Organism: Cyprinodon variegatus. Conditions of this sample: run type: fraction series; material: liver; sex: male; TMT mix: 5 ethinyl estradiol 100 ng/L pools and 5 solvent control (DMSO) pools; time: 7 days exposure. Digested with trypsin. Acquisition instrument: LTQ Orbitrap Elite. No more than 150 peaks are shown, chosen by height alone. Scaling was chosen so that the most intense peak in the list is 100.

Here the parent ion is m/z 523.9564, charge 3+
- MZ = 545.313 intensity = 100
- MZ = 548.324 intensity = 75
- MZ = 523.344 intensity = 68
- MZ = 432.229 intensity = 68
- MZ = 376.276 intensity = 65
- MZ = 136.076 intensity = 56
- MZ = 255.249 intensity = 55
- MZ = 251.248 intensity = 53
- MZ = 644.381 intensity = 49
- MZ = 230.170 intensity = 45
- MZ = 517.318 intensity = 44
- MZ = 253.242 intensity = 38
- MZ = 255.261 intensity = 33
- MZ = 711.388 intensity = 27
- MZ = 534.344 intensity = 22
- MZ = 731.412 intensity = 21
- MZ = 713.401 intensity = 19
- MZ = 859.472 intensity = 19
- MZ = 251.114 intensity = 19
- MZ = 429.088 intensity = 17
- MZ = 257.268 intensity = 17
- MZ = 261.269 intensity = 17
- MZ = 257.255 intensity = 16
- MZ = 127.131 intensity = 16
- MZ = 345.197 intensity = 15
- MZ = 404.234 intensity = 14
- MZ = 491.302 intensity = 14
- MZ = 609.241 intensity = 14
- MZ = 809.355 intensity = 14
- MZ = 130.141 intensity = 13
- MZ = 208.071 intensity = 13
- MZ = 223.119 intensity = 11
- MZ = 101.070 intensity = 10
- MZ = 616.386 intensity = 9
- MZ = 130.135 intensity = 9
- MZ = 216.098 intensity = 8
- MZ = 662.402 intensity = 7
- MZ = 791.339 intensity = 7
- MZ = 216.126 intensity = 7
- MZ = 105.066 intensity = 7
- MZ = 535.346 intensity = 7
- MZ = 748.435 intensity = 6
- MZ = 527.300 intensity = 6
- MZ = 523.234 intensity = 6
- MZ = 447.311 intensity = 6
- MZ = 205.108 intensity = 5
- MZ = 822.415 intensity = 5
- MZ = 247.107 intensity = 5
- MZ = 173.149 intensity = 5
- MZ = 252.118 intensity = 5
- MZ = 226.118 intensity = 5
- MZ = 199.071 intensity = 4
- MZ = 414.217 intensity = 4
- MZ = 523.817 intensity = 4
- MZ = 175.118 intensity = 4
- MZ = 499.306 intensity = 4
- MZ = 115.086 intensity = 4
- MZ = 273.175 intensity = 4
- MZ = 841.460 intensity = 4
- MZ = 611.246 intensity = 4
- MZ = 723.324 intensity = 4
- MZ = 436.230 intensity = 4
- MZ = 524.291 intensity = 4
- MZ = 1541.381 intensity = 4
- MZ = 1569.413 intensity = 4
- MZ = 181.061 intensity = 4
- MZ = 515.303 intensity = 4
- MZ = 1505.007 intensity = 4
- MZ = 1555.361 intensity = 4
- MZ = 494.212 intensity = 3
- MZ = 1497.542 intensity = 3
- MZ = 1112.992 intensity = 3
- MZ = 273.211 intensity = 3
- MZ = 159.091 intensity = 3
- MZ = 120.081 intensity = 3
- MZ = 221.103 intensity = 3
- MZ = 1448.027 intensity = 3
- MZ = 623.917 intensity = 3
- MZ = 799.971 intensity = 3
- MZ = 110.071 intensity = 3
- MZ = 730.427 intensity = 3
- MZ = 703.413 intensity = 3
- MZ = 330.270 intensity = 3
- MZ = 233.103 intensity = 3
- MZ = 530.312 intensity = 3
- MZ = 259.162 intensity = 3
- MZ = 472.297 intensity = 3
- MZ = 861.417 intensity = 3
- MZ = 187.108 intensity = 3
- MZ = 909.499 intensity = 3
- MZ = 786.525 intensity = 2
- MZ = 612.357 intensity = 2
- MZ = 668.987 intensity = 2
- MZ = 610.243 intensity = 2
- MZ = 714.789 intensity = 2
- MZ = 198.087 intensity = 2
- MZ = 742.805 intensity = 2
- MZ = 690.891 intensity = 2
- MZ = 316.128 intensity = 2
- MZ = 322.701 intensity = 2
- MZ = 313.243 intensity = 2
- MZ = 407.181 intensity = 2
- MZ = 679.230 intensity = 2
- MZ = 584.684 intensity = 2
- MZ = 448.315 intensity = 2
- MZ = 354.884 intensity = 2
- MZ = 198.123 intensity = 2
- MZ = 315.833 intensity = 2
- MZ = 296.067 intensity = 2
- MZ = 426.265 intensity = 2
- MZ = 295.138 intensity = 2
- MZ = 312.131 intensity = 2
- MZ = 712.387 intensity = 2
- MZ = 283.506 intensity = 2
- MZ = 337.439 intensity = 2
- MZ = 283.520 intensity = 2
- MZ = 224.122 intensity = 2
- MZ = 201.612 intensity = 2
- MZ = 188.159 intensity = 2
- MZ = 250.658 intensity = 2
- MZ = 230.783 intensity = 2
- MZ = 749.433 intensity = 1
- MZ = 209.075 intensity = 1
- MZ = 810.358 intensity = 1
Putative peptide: [+229.1629]-DSIVSQYGDK[+229.1629] (0.99)
Monoisotopic mass: 1568.8452 Da
Error: +1.4 ppm
Cleavages seen: 9 of 9
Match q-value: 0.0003
Neutral mass: 1568.847 Da
Fragment assignments: b3 545.313; y3 548.324; b2 432.229; y1 376.276; imm. Y 136.076; b4 644.381; tag ion 230.170; a3 517.318; y4 711.388; b5 731.412; b5-H2O 713.401; b6 859.472; tag reporter 127.131; b1 345.197; a2 404.234; y2 491.302; tag reporter 130.141; imm. Q 101.070; a4 616.386; tag reporter 130.135; int SQ 216.098; b3-H2O 527.300; y5-NH3 822.415; b2-H2O 414.217; b6-H2O 841.460; a5 703.413; y3-H2O 530.312; int VS 187.108; int SQ-H2O 198.087; y4 iso1 712.387